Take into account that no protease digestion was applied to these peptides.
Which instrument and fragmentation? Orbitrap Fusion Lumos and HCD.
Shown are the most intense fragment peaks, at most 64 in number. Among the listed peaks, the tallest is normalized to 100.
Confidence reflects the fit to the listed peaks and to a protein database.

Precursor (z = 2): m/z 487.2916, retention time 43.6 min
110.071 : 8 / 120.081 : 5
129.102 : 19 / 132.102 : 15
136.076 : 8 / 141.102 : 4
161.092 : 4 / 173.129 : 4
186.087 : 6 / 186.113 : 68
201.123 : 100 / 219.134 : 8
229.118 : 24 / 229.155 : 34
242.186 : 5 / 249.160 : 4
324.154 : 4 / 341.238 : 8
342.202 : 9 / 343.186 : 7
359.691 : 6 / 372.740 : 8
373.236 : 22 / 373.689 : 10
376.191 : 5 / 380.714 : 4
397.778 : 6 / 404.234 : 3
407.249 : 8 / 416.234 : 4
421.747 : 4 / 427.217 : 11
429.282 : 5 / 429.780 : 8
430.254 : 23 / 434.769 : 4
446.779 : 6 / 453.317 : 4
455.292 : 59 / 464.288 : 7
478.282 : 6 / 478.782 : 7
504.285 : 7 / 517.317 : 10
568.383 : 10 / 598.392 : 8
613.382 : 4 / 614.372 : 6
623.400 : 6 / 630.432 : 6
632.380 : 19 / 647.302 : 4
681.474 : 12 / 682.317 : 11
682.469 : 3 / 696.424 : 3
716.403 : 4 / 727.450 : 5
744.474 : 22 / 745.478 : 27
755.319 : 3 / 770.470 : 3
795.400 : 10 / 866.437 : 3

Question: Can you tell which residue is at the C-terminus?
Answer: Leucine or isoleucine (L/I).

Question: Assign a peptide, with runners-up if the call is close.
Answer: DILKKM[+15.9949]PL
Conf.: 99%

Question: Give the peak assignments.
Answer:
  132.102 y1+
  201.123 a2+
  229.118 b2+
  229.155 y2+
  341.238 y6-CH4SO++
  342.202 b3+
  373.236 y6++
  376.191 y3+
  397.778 y7-CH4SO++
  404.234 internal KKM[+15.9949]
  421.747 b7++
  429.780 y7++
  455.292 parent-CH4SO++
  478.282 parent-H2O++
  478.782 parent-NH3++
  504.285 y4+
  517.317 internal LKKM[+15.9949]
  568.383 y5-CH4SO+
  598.392 b5+
  632.380 y5+